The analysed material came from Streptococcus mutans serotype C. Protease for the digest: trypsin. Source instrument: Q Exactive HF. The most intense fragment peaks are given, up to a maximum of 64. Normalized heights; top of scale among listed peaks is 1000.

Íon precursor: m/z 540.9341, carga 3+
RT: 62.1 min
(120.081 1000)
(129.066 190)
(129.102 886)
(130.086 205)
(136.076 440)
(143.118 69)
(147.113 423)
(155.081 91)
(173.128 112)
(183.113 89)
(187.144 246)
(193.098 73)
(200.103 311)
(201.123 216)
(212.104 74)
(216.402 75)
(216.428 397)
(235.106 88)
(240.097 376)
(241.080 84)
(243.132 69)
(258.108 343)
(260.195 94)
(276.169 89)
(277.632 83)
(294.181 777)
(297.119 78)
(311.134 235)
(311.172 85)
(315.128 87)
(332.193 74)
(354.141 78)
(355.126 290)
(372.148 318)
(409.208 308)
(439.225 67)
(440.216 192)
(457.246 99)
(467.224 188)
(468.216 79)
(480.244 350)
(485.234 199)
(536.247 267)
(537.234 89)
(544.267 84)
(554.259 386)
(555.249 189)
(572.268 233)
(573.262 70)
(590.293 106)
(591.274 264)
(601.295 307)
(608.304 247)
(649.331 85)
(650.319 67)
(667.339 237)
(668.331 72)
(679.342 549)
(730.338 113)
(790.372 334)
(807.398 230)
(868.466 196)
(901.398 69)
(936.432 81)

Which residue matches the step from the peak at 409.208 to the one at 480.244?
A difference of 71.036 is observed; it matches alanine (A), residue mass 71.037.

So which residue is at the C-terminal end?
It is lysine (K).

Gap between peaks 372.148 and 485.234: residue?
Measured gap 113.086 versus residue mass 113.084: a match to leucine or isoleucine (L/I).

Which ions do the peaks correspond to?
mz,ion
147.113,y1+ +K
294.181,y2+ +F
409.208,y3+ +D
480.244,y4+ +A
608.304,y5+ +Q
679.342,y6+ +A
807.398,y7+ +Q
936.432,y8+ +E
258.108,b2+ +QE
372.148,b3+ +N
485.234,b4+ +I
572.268,b5+ +S
129.102,y1-H2O+
130.086,y1-NH3+
276.169,y2-H2O+
590.293,y5-H2O+
591.274,y5-NH3+
790.372,y7-NH3+
240.097,b2-H2O+
241.080,b2-NH3+
354.141,b3-H2O+
355.126,b3-NH3+
467.224,b4-H2O+
554.259,b5-H2O+
667.339,b6-H2O+
668.331,b6-NH3+
173.128,int IS-CO
183.113,int IS-H2O
200.103,int QA
201.123,int IS
243.132,int LE
315.128,int QAD
120.081,imm F

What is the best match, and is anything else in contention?
QENISLEQAQADFK (0.99)

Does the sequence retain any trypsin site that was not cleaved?
Missed cleavages: none.

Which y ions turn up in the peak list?
y1, y2, y3, y4, y5, y6, y7 and y8.

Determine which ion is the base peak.
The m/z 120.081 peak is imm F, meaning the immonium ion of phenylalanine.